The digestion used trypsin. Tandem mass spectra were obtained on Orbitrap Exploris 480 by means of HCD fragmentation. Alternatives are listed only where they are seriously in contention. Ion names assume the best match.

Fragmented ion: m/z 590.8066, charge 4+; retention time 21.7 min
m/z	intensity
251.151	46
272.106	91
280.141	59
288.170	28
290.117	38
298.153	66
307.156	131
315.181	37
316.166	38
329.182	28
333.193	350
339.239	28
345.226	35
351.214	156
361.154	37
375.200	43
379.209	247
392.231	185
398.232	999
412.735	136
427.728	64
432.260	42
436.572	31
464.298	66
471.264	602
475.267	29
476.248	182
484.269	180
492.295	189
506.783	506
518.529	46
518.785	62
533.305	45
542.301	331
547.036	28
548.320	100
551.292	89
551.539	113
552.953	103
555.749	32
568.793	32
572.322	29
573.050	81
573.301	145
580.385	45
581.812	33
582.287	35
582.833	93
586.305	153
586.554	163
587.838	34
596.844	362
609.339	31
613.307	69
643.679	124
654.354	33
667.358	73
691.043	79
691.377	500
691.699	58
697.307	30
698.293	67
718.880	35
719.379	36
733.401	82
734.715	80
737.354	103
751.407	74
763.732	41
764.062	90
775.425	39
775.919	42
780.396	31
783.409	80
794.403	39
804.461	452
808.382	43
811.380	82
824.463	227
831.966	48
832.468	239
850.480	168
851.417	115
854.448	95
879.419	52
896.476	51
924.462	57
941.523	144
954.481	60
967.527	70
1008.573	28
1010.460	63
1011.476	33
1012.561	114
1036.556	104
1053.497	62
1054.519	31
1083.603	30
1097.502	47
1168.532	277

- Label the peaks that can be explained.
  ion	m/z
y3 +EAR	375.200
y4 +T	476.248
y5 +H	613.307
y5²⁺	307.156
y7 +GL	783.409
y8 +A	854.448
y8²⁺	427.728
y9 +L	967.527
y9²⁺	484.269
y10²⁺ +K	548.320
y11²⁺ +P	596.844
y11³⁺	398.232
y12²⁺ +D	654.354
y12³⁺	436.572
y13²⁺ +E	718.880
y14²⁺ +L	775.425
y15²⁺ +L	831.966
y16²⁺ +E	896.476
y17³⁺ +H	643.679
y18³⁺ +A	667.358
y19³⁺ +A	691.043
y19⁴⁺	518.529
y20³⁺ +M	734.715
y20⁴⁺	551.292
y21³⁺ +S	763.732
y21⁴⁺	573.050
b3 +ASM	290.117
b4 +A	361.154
b7 +AHE	698.293
b8 +L	811.380
b9 +L	924.462
b10 +E	1053.497
b11 +D	1168.532
y5-H2O²⁺	298.153
y9-H2O²⁺	475.267
y11-H2O²⁺	587.838
b3-H2O	272.106
b15-H2O²⁺	780.396
prec-H2O⁴⁺	586.305
prec-NH3⁴⁺	586.554
internal AAH	280.141
internal PKL	339.239
internal AGLH	379.209
internal PKLAGL	580.385
y20⁴⁺+i	551.539
y21⁴⁺+i	573.301
y13²⁺+i	719.379
y21³⁺+i	764.062
y14²⁺+i	775.919

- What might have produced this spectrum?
  - ASMAAHELLEDPKLAGLHTEAR (99%)